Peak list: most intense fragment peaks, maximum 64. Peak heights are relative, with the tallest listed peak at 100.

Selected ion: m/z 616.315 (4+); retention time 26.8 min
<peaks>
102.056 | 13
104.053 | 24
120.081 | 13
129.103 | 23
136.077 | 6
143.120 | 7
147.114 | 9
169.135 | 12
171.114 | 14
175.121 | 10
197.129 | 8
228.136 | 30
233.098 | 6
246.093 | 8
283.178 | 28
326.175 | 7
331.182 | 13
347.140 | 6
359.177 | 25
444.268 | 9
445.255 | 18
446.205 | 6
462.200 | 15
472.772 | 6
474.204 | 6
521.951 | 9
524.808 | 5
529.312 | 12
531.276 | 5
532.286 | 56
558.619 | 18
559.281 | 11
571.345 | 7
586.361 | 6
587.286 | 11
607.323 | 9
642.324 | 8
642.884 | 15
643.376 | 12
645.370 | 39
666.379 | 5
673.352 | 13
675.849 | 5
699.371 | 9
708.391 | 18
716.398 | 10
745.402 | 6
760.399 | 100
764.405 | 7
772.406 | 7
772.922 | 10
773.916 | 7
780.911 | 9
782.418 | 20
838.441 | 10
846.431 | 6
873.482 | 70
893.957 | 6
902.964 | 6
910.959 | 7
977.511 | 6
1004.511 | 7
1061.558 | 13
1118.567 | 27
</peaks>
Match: MTNVPVEM(+15.99)EMNLLGNDRQKVK
Probability: 60%
Competing matches: MTNVPVEMEM(+15.99)NLLGNDRQKVK (confidence 40%)
The doubt is over which residue is modified.
Protein: Uncharacterized protein (DEACI_2526, A0A8S0XC10)
Measured neutral mass: 2461.231 Da
Interpreted peaks (first sequence): 147.114 y1, 472.772 y8^2+, 529.312 y9^2+, 642.884 y11^2+, 708.391 y12^2+, 772.922 y13^2+, 846.431 y14^2+, 910.959 y15^2+, 233.098 b2, 347.140 b3, 446.205 b4, 642.324 b6, 129.103 y1-18, 764.405 y13-17^2+, 102.056 E immonium, 104.053 M immonium

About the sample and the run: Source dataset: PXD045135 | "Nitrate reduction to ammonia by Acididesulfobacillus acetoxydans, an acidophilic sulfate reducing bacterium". Organism: Acididesulfobacillus acetoxydans. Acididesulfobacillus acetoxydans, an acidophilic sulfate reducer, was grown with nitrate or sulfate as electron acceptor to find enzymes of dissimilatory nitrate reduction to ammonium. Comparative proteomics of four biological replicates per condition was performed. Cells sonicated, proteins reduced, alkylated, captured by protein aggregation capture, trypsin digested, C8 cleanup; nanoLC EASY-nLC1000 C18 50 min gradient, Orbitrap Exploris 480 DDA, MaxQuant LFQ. The digest was prepared with trypsin. Instrument: Orbitrap Exploris 480, HCD.